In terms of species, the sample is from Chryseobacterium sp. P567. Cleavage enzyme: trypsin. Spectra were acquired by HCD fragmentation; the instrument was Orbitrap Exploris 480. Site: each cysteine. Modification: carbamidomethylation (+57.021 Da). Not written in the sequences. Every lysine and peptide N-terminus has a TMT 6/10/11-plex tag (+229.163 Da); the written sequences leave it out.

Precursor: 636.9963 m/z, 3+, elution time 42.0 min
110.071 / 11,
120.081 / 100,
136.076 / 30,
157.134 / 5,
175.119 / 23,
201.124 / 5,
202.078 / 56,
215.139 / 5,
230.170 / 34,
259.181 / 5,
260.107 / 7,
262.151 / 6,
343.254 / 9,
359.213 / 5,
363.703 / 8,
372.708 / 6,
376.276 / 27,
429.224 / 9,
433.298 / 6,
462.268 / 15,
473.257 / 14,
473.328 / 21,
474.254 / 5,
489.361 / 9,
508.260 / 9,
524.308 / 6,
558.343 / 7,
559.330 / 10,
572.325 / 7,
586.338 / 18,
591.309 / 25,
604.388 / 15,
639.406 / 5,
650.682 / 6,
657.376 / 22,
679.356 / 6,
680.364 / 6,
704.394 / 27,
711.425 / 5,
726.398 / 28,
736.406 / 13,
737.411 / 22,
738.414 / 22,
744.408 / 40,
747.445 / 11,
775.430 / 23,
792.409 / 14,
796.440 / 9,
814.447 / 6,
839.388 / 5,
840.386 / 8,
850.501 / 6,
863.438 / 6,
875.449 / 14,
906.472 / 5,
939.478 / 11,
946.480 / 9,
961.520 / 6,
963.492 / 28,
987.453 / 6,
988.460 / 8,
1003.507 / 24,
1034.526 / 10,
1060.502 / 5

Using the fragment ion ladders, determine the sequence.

The precursor is at m/z 636.9963, its charge is 3+, and its neutral mass is 1907.967 Da.

Take water plus a proton (19.018) as the start and read the y series from the C-terminus:
y1 175.119: +156.101 = R
y2 262.151: +87.032 = S
y4 462.268: +200.117 = possibly L/I + S, or T + V
y5 591.309: +129.041 = E
y6 704.394: +113.085 = L/I
y7 775.430: +71.036 = A
y8 906.472: +131.042 = M
y9 963.492: +57.020 = G
y10 1034.526: +71.034 = A
Final y -> MH+: 874.45 = a stretch that the mass alone does not identify

From a start of one proton (1.007), the b ions read from the N-terminal end:
b1 359.213: +358.206 = E with the terminal +229.16
b2 473.257: +114.044 = N
b3 586.338: +113.081 = L/I
b4 657.376: +71.038 = A
b5 744.408: +87.032 = S
b6 875.449: +131.041 = M
b7 946.480: +71.031 = A
b8 1003.507: +57.027 = G

Combined: ENLASMAGMALE(200.117 Da)SR. These steps give only the mass of each gap. Each L may be isoleucine.

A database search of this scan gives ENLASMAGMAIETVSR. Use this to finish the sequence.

200.117: TV, 200.116 by calculation
Total: 1907.965 Da calculated, 1907.967 Da from the precursor.

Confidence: secure
Peak assignments:
b5: 744.41
cleaved tag: 230.17
b5-H2O: 726.40
y9: 963.49
y6: 704.39
y5: 591.31
b8: 1003.51
y7: 775.43
y1: 175.12
b4: 657.38
b3: 586.34
y4: 462.27
b2: 473.26
b6: 875.45
y10: 1034.53
b7: 946.48
internal-MAG: 260.11
a3: 558.34
y2: 262.15
y8: 906.47
b1: 359.21